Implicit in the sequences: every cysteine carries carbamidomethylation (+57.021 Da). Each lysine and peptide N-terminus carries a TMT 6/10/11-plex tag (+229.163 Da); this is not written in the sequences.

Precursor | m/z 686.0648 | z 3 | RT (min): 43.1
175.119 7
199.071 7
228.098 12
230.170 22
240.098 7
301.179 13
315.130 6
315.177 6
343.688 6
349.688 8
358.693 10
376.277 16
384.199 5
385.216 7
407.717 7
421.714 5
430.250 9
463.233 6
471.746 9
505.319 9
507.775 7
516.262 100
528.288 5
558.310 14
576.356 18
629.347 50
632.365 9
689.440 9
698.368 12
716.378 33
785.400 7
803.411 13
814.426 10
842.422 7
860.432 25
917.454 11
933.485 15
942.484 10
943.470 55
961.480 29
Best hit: EAQQQQLQALIAEK, 99%
Modifications: only the fixed ones; Mass error: -0.2 ppm; Intensity explained: 19%; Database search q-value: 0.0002; Order taken from the database: E1-A2, L7-L10
Peak annotations: 230.170 -> tag ion | 376.277 -> y1 | 430.250 -> b2 | 505.319 -> y2 | 558.310 -> b3 | 576.356 -> y3 | 689.440 -> y4 | 814.426 -> b5 | 942.484 -> b6

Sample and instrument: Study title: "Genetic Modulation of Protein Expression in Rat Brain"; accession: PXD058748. Derived from Rattus norvegicus. Sample conditions: material: whole brain. Proteins were subjected to digestion with trypsin. Measured on Orbitrap Fusion (HCD).